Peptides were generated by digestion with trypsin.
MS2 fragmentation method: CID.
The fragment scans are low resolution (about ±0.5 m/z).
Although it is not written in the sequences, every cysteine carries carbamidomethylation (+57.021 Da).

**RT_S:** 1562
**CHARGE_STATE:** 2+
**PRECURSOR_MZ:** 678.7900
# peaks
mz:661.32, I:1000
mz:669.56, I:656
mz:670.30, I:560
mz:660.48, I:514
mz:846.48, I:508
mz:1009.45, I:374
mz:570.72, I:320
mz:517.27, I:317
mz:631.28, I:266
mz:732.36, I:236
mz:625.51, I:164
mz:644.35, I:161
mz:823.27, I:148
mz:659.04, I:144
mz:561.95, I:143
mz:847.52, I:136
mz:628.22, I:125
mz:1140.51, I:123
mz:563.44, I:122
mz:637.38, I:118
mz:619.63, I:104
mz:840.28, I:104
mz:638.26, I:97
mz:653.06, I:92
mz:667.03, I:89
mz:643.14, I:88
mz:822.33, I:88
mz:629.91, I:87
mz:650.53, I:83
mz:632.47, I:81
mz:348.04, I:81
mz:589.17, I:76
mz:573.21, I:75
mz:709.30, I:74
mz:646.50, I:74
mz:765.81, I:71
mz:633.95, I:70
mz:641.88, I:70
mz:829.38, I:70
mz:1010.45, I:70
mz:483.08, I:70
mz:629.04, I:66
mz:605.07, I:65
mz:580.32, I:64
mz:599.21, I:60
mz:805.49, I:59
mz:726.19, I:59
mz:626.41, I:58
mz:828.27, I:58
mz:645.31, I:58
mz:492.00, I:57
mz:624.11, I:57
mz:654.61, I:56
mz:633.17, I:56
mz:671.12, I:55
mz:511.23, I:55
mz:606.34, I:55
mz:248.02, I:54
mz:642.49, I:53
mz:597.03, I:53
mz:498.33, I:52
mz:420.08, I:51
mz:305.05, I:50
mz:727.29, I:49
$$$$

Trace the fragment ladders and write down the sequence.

The precursor sits at m/z 678.7900 with charge 2+, so the neutral mass is 1355.565 Da.

From the C-terminus, the y series, with water plus one proton (19.018) as its origin:
y2 248.02: +229.00 = a gap, perhaps D + N, or K/Q + T
y3 305.05: +57.03 = G
y4 420.08: +115.03 = D
y5 517.27: +97.19 = P
y6 631.28: +114.01 = N
y7 732.36: +101.08 = T
y8 846.48: +114.12 = N
y9 1009.45: +162.97 = Y
y10 1140.51: +131.06 = M
What remains between the final y ion and the whole peptide (MH+)? 216.06 = a gap, perhaps D + T, or E + S

b series, N-terminal end first, starting from the mass of a proton (1.007):
b 348.04: +347.03 = a gap, not read here
b 511.23: +163.19 = Y
b 726.19: +214.96 = a gap, perhaps K/Q + S, or N + T
b 840.28: +114.09 = N

What the steps support is {216.06}MYNTNPDG{229.00}; they leave the rest open.

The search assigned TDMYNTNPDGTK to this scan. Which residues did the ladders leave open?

216.06 = TD (calculated 216.075)
229.00 = TK (calculated 229.143)
Total: 1355.566 Da calculated, 1355.565 Da from the precursor.

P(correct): 99%
Identified fragments: 669.56 [parent-H2O²⁺] | 846.48 [y8] | 1009.45 [y9] | 570.72 [y10²⁺] | 517.27 [y5] | 631.28 [y6] | 732.36 [y7] | 823.27 [b7-NH3] | 561.95 [y10-H2O²⁺] | 847.52 [y8 isotope] | 628.22 [y11²⁺] | 1140.51 [y10] | 840.28 [b7] | 822.33 [b7-H2O] | 632.47 [y6 isotope] | 348.04 [b3] | 709.30 [b6-NH3] | 829.38 [y8-NH3] | 1010.45 [y9 isotope] | 726.19 [b6] | 511.23 [b4] | 248.02 [y2] | 420.08 [y4] | 305.05 [y3]